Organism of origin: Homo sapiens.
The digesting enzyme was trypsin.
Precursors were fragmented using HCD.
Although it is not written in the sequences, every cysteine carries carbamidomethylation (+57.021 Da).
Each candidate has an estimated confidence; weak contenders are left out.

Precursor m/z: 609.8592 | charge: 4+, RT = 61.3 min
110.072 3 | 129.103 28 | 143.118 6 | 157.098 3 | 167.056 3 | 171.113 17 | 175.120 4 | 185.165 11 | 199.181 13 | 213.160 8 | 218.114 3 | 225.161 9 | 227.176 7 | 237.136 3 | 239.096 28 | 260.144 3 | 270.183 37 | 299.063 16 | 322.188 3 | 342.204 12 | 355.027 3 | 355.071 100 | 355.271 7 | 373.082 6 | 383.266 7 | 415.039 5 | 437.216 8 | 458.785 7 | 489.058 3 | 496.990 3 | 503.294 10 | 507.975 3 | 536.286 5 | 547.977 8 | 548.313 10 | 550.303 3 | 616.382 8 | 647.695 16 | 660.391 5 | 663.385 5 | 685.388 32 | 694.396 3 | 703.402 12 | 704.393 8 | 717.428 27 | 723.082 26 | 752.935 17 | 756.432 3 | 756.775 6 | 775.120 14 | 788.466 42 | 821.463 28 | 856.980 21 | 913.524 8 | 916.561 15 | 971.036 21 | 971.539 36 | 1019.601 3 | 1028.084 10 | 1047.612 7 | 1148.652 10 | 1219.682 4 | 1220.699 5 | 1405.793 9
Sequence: LGVLIDLAHVSVATMKATLQLSR
Posterior probability: 0.99
Other candidates: nothing close
PTMs: none
Chemical formula: C108H190N30O31S
Protein's organism: Homo sapiens
Residues whose order the peaks leave open: S11-V12, Q20-S22
Annotation:
110.072 immonium H
129.103 int. GV-CO
143.118 a2
157.098 int. GV
171.113 b2
175.120 y1
185.165 int. VL-CO
199.181 int. LI-CO
213.160 int. VL
227.176 int. LI
237.136 int. HV
260.144 int. MK
270.183 b3
322.188 int. LAH
342.204 int. LID
355.271 a4
383.266 b4
437.216 int. DLAH
458.785 y8^2+
503.294 y4
547.977 y15^3+
548.313 y15^3+ isotope
616.382 y5
647.695 y18^3+
685.388 y19^3+
694.396 y13-H2O^2+
703.402 y13^2+
717.428 y6
723.082 y20^3+
752.935 y14^2+
775.120 y22^3+
788.466 y7
821.463 y15^2+
856.980 y16^2+
913.524 y17^2+
916.561 y8
971.036 y18^2+
971.539 y18^2+ isotope
1047.612 y9
1148.652 y10
1219.682 y11
1405.793 y13